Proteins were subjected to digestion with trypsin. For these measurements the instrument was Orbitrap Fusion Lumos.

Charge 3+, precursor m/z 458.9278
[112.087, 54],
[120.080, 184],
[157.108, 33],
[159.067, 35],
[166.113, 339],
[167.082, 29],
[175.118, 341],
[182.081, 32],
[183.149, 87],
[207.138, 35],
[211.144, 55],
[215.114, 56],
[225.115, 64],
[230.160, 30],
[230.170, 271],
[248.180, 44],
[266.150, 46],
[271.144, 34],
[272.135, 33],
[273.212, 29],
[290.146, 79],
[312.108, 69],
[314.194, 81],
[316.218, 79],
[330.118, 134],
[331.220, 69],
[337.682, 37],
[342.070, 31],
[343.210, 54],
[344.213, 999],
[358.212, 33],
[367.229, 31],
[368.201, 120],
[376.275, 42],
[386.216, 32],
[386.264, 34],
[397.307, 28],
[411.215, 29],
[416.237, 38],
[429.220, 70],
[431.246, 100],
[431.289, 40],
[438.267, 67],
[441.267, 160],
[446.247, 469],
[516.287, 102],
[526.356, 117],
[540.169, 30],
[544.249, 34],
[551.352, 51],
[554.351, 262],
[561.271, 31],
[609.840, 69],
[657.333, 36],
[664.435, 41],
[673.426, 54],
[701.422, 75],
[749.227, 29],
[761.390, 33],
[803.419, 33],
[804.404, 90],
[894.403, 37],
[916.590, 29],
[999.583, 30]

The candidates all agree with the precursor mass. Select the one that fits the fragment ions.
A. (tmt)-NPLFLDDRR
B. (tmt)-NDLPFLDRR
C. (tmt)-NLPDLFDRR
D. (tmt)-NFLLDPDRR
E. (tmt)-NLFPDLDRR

A
Ion types: b and y; matched: 12 for A, 6 for B, 8 for C, 7 for D and 9 for E.

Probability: 99%
Assignments: 175.118 is y1, 331.220 is y2, 166.113 is y2^2+, 446.247 is y3, 561.271 is y4, 337.682 is y5^2+, 411.215 is y6^2+, 516.287 is y8^2+, 344.213 is b1, 441.267 is b2, 554.351 is b3, 701.422 is b4, 157.108 is y1-H2O, 314.194 is y2-NH3, 429.220 is y3-NH3, 215.114 is y3-NH3^2+, 544.249 is y4-NH3, 272.135 is y4-H2O^2+, 657.333 is y5-NH3, 803.419 is y6-H2O, 804.404 is y6-NH3, 316.218 is a1, 526.356 is a3, 673.426 is a4, 183.149 is internal PL-CO, 211.144 is internal PL, 358.212 is internal PLF, 112.087 is R-NH3 immonium, 120.080 is F immonium, 230.170 is whole tag